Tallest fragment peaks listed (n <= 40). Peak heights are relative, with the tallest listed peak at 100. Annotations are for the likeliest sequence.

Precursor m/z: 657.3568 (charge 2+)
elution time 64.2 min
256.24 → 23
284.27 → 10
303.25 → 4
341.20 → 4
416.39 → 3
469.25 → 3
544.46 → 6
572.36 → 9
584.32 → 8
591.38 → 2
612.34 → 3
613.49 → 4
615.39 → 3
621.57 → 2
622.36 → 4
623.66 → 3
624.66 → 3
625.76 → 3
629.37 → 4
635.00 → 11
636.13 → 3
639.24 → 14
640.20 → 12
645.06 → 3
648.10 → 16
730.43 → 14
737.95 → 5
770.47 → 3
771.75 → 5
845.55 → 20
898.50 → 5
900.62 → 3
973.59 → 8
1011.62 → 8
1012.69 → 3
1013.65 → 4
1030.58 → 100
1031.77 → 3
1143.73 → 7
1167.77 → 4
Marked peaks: 256.24 (a2), 284.27 (b2), 303.25 (y3), 341.20 (b3), 416.39 (y4), 469.25 (b4), 544.46 (y5), 572.36 (y11^2+), 584.32 (b5), 613.49 (a6), 730.43 (y7), 770.47 (b7), 845.55 (y8), 898.50 (b8), 973.59 (y9), 1011.62 (b9), 1013.65 (y10-17), 1030.58 (y10), 1031.77 (y10 isotope), 1143.73 (y11), 1167.77 (b11)
Proposed peptide: (cam)-LIGQDGEQIGVK
ID confidence: 80%
Other candidates: anything else [20%]
Measured neutral mass: 1312.699 Da

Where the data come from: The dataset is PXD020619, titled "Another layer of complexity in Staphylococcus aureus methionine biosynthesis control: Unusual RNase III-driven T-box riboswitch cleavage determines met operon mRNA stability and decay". The origin of the sample is Staphylococcus aureus subsp. aureus str. Newman. The proteins underwent trypsin digestion. Spectra were acquired by CID fragmentation. Fragments were measured at unit resolution, so match them within 0.5 m/z.